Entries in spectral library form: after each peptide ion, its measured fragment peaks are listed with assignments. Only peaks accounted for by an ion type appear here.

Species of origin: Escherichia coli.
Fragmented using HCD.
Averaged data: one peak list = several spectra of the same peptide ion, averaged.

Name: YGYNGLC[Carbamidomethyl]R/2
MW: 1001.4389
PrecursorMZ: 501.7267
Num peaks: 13
86.097 66 immonium L/I
87.056 4 immonium N
136.076 100 immonium Y
158.092 2 y1-NH3
175.119 13 y1
193.097 8 a2
221.092 10 b2
448.234 3 y3
505.255 12 y4
602.273 3 y5-NH3
619.300 10 y5
782.360 3 y6
839.378 6 y7
Confidence: 0.99

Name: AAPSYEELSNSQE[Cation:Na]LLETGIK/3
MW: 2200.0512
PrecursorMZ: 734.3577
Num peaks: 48
101.071 10 immonium Q
102.055 16 immonium E
115.087 77 a2
129.102 42 y1-H2O
130.086 49 y1-NH3
136.076 100 immonium Y
141.103 9 int(AP-CO)
143.082 40 b2
143.118 14 int(GI-CO)
147.113 85 y1
157.097 70 int(PS-CO)
167.082 24 int(PS-H2O)
169.098 8 int(AP)
171.113 9 int(GI)
185.092 69 int(PS)
201.124 9 y4-NH3++
223.108 42 int(SY-CO)
233.093 20 int(SY-H2O)
251.103 23 int(SY)
259.093 18 int(EE)
260.197 21 y2
265.119 14 int(E[Cation:Na]L)
288.119 7 int(ETG)
293.113 20 int(YE)
317.219 31 y3
330.145 17 int(NSQ)
348.156 13 int(PSY)
380.146 16 int(SYE)
418.266 49 y4
422.156 14 int(YEE)
477.199 15 int(PSYE)
509.190 12 int(SYEE)
529.301 8 y5-H2O
547.310 23 y5
606.243 14 int(PSYEE)
660.393 23 y6
773.480 16 y7
791.902 11 y14++
856.427 13 y15++
937.958 14 y16++
972.469 9 y17-H2O++
981.471 28 y17++
1139.602 10 y10
1253.645 11 y11
1323.648 9 y12-NH3
1340.669 28 y12
1453.755 13 y13
1582.810 11 y14
Confidence: 0.99

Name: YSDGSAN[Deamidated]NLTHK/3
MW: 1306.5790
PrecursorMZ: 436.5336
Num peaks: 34
110.072 14 immonium H
117.066 2 int(GS-CO)
127.050 2 int(GS-H2O)
129.102 12 y1-H2O
130.086 7 y1-NH3
131.081 4 int(SA-CO)
136.076 100 immonium Y
145.061 4 int(GS)
147.113 10 y1
159.076 3 int(SA)
173.056 4 int(DG)
175.071 4 int(SD-CO)
185.056 1 int(SD-H2O)
203.066 7 int(SD)
223.107 16 a2
230.077 2 int(N[Deamidated]N)
239.114 5 int(TH)
251.102 4 b2
266.161 5 y2-H2O
284.172 8 y2
301.115 2 int(AN[Deamidated]N)
364.190 2 y6++
385.219 7 y3
399.710 2 y7++
443.226 2 y8++
471.736 3 y9++
498.303 4 y4
595.322 1 y5-NH3
612.346 5 y5
709.362 2 y6-H2O
710.354 2 y6-NH3
727.373 10 y6
798.411 6 y7
942.463 2 y9
Confidence: 0.95

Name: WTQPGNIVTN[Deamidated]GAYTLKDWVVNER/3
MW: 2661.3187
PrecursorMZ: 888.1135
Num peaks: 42
200.139 8 int(NI-CO)
228.134 5 int(NI)
230.113 5 int(TQ)
260.139 8 a2
269.124 54 int(PGN)
285.155 5 int(GNI)
288.133 14 b2
382.207 35 int(PGNI)
398.181 40 b3-H2O
401.177 6 y3-NH3
416.192 9 b3
418.204 12 y3
481.276 15 int(PGNIV)
517.272 18 y4
523.274 5 y8++
582.325 5 int(PGNIVT)
616.340 14 y5
749.717 12 y20+++
775.900 19 y13++
802.419 47 y6
833.413 18 y14++
875.431 5 y15-NH3++
883.938 36 y15++
917.445 41 y7
924.466 5 y16-H2O++
933.471 38 y16++
990.014 13 y17++
1045.541 27 y8
1075.547 11 y19++
1115.067 10 y20-H2O++
1115.566 18 y20-NH3++
1124.072 100 y20++
1158.624 15 y9
1179.100 5 y21-H2O++
1179.593 13 y21-NH3++
1259.672 17 y10
1422.735 11 y11
1493.770 5 y12
1550.794 27 y13
1665.822 18 y14
1766.868 25 y15
1865.936 10 y16
Confidence: 0.99

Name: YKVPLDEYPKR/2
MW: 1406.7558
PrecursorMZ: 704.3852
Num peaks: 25
136.076 11 immonium Y
158.092 2 y1-NH3
175.119 17 y1
183.150 7 int(PL-CO)
197.129 2 int(VP)
211.144 2 int(PL)
226.155 3 int(PK)
275.139 4 b2-NH3
292.166 37 b2
326.173 2 int(PLD)
363.240 1 a3
373.224 10 b3-H2O
374.211 2 b3-NH3
383.241 2 y3-NH3
391.234 41 b3
400.267 4 y3
509.272 14 y8++
558.807 4 y9++
563.331 10 y4
692.373 15 y5
807.401 9 y6
920.484 6 y7
1000.513 4 y8-NH3
1017.537 100 y8
1116.606 18 y9
Confidence: 0.99